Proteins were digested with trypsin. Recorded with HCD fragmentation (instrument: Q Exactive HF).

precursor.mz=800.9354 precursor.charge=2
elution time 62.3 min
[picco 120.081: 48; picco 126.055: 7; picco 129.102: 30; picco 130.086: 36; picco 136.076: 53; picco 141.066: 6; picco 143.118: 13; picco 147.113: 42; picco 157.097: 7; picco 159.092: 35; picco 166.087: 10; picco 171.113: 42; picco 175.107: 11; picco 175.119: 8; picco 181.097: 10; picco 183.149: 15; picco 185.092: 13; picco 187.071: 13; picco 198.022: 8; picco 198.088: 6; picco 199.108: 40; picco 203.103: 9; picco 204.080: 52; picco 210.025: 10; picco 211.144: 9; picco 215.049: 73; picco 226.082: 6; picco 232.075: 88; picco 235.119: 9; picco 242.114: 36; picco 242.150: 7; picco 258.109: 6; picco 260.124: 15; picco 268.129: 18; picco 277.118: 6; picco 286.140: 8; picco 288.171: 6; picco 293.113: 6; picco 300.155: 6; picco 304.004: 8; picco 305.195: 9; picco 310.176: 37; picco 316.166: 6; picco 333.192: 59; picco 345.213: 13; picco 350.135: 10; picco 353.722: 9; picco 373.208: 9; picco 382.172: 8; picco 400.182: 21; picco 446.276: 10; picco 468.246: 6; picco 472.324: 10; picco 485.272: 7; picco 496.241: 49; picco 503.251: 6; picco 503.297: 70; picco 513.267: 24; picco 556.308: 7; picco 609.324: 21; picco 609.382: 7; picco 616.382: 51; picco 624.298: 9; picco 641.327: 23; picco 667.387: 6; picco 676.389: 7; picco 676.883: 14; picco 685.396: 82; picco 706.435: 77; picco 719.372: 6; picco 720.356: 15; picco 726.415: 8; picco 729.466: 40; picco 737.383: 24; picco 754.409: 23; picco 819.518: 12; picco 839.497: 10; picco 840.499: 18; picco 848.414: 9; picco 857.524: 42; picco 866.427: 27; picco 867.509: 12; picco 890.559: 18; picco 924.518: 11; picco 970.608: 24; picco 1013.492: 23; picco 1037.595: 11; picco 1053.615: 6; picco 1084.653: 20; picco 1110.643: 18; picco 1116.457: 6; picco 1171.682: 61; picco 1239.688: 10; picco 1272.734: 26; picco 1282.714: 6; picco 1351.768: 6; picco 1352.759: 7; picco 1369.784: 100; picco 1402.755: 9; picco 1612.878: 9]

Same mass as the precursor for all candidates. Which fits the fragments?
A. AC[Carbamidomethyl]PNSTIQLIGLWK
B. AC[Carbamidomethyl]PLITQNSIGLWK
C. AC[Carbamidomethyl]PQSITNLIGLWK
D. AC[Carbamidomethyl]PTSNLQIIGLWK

D
Matched b and y ions: 12 for A, 9 for B, 10 for C and 14 for D.

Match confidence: 0.99
Labelled peaks: 147.113 y1 | 333.192 y2 | 446.276 y3 | 503.297 y4 | 616.382 y5 | 729.466 y6 | 857.524 y7 | 970.608 y8 | 1084.653 y9 | 1171.682 y10 | 1272.734 y11 | 1369.784 y12 | 685.396 y12++ | 232.075 b2 | 129.102 y1-H2O | 130.086 y1-NH3 | 316.166 y2-NH3 | 840.499 y7-NH3 | 1351.768 y12-H2O | 1352.759 y12-NH3 | 676.389 y12-H2O++ | 676.883 y12-NH3++ | 204.080 a2 | 143.118 int(IG-CO) | 171.113 int(IG) | 181.097 int(PT-H2O) | 199.108 int(PT) | 242.150 int(LQ) | 268.129 int(PTS-H2O) | 286.140 int(PTS) | 400.182 int(PTSN) | 513.267 int(PTSNL) | 641.327 int(PTSNLQ) | 159.092 W immonium